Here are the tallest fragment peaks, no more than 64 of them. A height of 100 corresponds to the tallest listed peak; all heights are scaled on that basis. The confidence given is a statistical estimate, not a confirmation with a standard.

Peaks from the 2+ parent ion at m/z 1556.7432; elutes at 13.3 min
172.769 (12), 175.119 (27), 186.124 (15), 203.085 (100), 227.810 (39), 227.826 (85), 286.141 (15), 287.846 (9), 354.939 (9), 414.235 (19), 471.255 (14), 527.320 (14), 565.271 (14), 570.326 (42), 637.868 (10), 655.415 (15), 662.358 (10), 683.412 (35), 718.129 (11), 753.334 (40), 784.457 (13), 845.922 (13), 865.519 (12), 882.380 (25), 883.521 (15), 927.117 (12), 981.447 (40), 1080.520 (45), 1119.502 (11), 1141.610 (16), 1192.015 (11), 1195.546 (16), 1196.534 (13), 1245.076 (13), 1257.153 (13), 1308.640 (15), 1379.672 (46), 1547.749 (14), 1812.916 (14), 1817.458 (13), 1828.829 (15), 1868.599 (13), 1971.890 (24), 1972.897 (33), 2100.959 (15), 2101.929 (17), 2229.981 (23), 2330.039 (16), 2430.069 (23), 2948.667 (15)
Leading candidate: VGKEGVITVEEGSGFEDALDVVEGMQFDR (confidence 99%)
Mods: none
Formula: C134H210N34O49S
Theoretical neutral mass: 3111.4707 Da
Mass error: +0.4 ppm
Explained intensity: 56%
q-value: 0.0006
Precursor neutral mass: 3111.472 Da
Order taken from the database: V1-E4, G12-D17, G24-M25, Q26-D28
Interpreted peaks:
172.769 12 unknown
175.119 27 y1
186.124 15 int GK
203.085 100 unknown
227.810 39 unknown
227.826 85 unknown
286.141 15 int EGV
287.846 9 unknown
354.939 9 unknown
414.235 19 b4
471.255 14 b5
527.320 14 unknown
565.271 14 y4
570.326 42 b6
637.868 10 unknown
655.415 15 a7
662.358 10 unknown
683.412 35 b7
718.129 11 unknown
753.334 40 y6
784.457 13 b8
845.922 13 unknown
865.519 12 b9-H2O
882.380 25 y7
883.521 15 b9
927.117 12 unknown
981.447 40 y8
1080.520 45 y9
1119.502 11 unknown
1141.610 16 b11
1192.015 11 unknown
1195.546 16 y10
1196.534 13 unknown
1245.076 13 unknown
1257.153 13 unknown
1308.640 15 y11
1379.672 46 y12
1547.749 14 precursor-H2O^2
1812.916 14 unknown
1817.458 13 unknown
1828.829 15 unknown
1868.599 13 unknown
1971.890 24 y18
1972.897 33 y18 M+1
2100.959 15 y19
2101.929 17 unknown
2229.981 23 y20
2330.039 16 unknown
2430.069 23 y22
2948.667 15 unknown

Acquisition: Protein cleavage by trypsin. Note that the instrument was Orbitrap Exploris 240.